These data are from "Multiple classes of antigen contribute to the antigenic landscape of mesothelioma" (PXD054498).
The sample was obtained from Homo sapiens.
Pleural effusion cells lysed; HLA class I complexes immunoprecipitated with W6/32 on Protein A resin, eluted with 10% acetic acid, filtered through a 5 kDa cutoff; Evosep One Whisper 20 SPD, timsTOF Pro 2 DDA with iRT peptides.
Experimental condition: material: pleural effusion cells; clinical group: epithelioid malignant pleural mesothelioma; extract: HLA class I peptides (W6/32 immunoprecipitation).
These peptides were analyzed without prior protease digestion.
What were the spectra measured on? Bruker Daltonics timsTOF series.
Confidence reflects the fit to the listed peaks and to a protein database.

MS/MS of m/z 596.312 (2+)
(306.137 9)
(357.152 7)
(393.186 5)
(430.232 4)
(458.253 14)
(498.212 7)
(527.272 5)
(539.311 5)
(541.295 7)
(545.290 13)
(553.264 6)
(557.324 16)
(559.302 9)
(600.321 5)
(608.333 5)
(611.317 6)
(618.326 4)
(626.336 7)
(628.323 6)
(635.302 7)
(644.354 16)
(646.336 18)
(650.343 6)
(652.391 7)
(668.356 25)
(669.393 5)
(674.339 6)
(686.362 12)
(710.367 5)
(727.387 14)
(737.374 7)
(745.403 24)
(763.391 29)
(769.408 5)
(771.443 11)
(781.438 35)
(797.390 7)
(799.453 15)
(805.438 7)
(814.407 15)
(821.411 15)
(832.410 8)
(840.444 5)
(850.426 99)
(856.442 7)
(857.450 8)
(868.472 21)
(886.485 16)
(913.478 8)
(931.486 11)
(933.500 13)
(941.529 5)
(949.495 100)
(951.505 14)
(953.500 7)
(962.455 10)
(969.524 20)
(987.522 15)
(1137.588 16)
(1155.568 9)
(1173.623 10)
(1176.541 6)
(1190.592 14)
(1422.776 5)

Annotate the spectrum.
- 306.14: y(2)
- 393.19: y(3)
- 458.25: SKEL internal
- 539.31: b(5)-H2O
- 557.32: b(5)
- 635.30: y(5)
- 668.36: b(6)-H2O
- 686.36: b(6)
- 745.40: y(6)-H2O
- 763.39: y(6)
- 781.44: b(7)-H2O
- 799.45: b(7)
- 832.41: y(7)-H2O
- 850.43: y(7)
- 868.47: b(8)-H2O
- 886.49: b(8)
- 931.49: y(8)-H2O
- 949.50: y(8)
- 969.52: b(9)-H2O
- 987.52: b(9)

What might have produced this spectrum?
ELVSKELSTW
Confidence: 99%

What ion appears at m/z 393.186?
The peak at m/z 393.186 is the ion y(3), which here means the last 3 residues (STW), charge 1+.